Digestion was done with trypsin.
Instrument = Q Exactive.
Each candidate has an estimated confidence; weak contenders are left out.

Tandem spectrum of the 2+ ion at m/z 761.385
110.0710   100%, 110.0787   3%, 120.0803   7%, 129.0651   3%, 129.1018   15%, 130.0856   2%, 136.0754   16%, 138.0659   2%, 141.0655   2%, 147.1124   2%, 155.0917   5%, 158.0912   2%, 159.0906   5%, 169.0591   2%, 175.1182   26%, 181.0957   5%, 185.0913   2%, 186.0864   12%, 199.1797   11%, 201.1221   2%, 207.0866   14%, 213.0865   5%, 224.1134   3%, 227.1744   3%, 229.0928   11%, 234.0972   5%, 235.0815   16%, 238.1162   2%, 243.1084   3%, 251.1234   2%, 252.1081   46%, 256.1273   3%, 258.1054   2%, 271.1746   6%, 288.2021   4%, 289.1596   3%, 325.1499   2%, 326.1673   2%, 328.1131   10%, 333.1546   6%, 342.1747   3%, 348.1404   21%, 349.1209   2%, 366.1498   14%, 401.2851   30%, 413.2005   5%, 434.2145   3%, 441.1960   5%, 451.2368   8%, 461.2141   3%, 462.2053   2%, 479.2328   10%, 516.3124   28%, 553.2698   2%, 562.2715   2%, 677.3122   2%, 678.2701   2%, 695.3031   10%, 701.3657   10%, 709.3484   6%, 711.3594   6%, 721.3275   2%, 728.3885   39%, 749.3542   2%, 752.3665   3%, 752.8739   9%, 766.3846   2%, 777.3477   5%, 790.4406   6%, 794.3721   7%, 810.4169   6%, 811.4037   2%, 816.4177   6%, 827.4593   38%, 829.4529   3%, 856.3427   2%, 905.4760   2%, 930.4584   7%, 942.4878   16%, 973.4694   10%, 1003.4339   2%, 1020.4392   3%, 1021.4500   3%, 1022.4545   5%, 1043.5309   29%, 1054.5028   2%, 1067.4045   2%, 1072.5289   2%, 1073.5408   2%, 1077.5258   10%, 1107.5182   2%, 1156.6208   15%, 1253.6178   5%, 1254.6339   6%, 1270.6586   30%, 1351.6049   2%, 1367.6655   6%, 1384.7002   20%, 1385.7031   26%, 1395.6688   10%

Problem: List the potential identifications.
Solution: HNNLTDVPDDILR
Conf.: 0.99

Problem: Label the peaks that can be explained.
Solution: 110.07 -> imm(H); 158.09 -> y1-17; 175.12 -> y1; 185.09 -> int PD-28; 199.18 -> int IL-28; 213.09 -> int PD; 224.11 -> a2; 227.17 -> int IL; 229.09 -> int NN; 234.10 -> b2-18; 235.08 -> b2-17; 252.11 -> b2; 271.17 -> y2-17; 288.20 -> y2; 328.11 -> int PDD; 342.17 -> int NNL; 348.14 -> b3-18; 349.12 -> b3-17; 366.15 -> b3; 401.29 -> y3; 413.20 -> int TDVP; 441.20 -> int PDDI; 451.24 -> a4; 462.21 -> b4-17; 479.23 -> b4; 516.31 -> y4; 562.27 -> b5-18; 695.30 -> b6; 711.36 -> y6-17; 728.39 -> y6; 752.87 -> prec-17^2; 766.38 -> a7; 777.35 -> b7-17; 794.37 -> b7; 827.46 -> y7; 942.49 -> y8; 1043.53 -> y9; 1156.62 -> y10; 1270.66 -> y11; 1367.67 -> y12-17; 1384.70 -> y12; 1385.70 -> y12 iso1

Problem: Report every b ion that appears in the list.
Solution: b2, b3, b4, b6 and b7.

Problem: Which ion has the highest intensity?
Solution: Ion imm(H) is the peak at m/z 110.0710: the immonium ion of histidine.